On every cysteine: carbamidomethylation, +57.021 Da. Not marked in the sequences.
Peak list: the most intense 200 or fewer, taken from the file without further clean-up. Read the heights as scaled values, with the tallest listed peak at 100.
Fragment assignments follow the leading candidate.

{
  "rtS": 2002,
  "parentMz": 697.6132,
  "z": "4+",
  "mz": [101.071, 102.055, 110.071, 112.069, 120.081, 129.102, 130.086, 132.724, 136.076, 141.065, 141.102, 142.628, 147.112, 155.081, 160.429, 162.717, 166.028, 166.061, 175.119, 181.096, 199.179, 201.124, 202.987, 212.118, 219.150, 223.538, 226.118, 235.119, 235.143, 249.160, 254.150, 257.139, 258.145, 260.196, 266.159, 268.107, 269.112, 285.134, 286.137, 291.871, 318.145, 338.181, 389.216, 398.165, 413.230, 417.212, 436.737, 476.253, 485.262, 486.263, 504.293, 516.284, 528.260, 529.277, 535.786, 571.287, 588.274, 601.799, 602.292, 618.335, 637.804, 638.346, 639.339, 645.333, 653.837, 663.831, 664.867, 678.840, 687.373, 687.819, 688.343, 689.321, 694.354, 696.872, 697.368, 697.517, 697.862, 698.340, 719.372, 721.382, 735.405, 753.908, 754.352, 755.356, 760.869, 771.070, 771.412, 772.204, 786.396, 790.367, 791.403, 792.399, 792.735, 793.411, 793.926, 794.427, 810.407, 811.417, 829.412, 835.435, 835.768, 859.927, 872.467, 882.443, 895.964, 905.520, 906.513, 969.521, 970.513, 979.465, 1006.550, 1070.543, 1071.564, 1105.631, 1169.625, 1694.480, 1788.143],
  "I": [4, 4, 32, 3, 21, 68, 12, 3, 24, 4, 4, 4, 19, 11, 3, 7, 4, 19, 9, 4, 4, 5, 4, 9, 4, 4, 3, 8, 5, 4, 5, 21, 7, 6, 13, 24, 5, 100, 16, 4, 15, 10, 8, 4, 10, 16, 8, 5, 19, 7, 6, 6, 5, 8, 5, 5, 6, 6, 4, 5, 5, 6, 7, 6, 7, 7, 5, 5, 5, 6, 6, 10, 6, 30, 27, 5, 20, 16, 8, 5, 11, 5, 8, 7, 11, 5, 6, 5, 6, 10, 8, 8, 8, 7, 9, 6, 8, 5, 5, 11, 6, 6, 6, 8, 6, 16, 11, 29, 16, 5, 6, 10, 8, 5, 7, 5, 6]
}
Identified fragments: 102.06 imm E, 110.07 imm H, 120.08 imm F, 129.10 y1-H2O, 130.09 y1-NH3, 136.08 imm Y, 147.11 y1, 257.14 a2, 258.15 a2 13C, 260.20 y2, 285.13 b2, 286.14 b2 13C, 318.15 PGY internal, 398.17 PGEN internal, 413.23 b3, 417.21 PGYV internal, 436.74 y7(2+), 476.25 y8-H2O(2+), 485.26 y8(2+), 516.28 PGYVV internal, 529.28 y14(3+), 535.79 y9(2+), 601.80 b10(2+), 639.34 b17(3+), 678.84 b12(2+), 689.32 PGENYK internal, 735.41 y6, 835.44 y15-NH3(2+), 872.47 y7, 905.52 y8-CH4SO, 969.52 y8, 1070.54 y9, 1105.63 y10-CH4SO, 1169.63 y10
Hits:
1. FHKPGENYKTPGYVVTPHTM[+15.9949]NLLK | 90%
Modifications: oxidation on M20; Calculated monoisotopic mass: 2786.4214 Da; Precursor mass error: +0.8 ppm; Share of listed intensity explained: 47%; Cleavages seen: 11 of 23; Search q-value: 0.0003; Protein match: Glutamine--tRNA ligase (QARS1, P47897); Residues: 231-254; Protein's organism: Homo sapiens

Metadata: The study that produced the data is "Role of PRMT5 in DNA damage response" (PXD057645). The analysed material came from Homo sapiens. Conditions of this sample: treatment: untreated. The proteins underwent trypsin digestion. Instrument used: Orbitrap Exploris 240. Fragmentation used: HCD.